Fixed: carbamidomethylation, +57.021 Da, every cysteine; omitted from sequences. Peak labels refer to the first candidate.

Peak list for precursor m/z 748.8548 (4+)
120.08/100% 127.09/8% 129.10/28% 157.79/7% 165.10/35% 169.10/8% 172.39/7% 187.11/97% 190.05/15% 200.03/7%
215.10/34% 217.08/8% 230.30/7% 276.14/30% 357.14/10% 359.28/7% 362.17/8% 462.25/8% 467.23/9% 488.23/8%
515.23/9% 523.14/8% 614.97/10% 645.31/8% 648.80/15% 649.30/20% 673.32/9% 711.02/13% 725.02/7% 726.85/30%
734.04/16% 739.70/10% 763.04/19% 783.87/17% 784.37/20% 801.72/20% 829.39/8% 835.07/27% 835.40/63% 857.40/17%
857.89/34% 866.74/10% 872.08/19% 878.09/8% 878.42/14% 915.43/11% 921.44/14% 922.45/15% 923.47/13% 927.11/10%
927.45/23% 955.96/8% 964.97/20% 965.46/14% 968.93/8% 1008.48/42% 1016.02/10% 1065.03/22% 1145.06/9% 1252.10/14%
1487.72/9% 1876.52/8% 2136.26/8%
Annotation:
467.23,y3
648.80,y12++
726.85,y14++
783.87,y15++
857.40,y16++
921.44,y17++
964.97,y18++
1008.48,y19++
1065.03,y20++
734.04,y21+++
763.04,y22+++
1252.10,y24++
835.07,y24+++
215.10,b2
362.17,b3
955.96,y18-H2O++
187.11,a2
217.08,internal TD
276.14,internal FQ
120.08,imm F
649.30,y12++ 13C
835.40,y24+++ 13C
What it could be:
#1 DVFQTDSAISSKFNGVSAGNGRTGEERY (0.99)
PTMs: none
Monoisotopic mass: 2991.3959 Da
Backbone bonds with an ion: 14 of 27
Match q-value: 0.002
Source protein: Ataxin-2 homolog isoform X1 (LOC113503090, A0A7E5WK36)
Position in protein: 111-138
Taxon: Trichoplusia ni
Observed mass: 2991.390 Da

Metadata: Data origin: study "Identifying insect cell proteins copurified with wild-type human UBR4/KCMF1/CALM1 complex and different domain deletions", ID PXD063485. The analysed material came from Trichoplusia ni. Sample details: strain: High Five cells; material: purified recombinant human UBR4/KCMF1/CALM1 complex with copurified insect proteins; extract: HisTrap affinity and size-exclusion purification. The sample was digested using Asp-N. Tandem mass spectra were obtained on Orbitrap Exploris 480 by means of HCD fragmentation.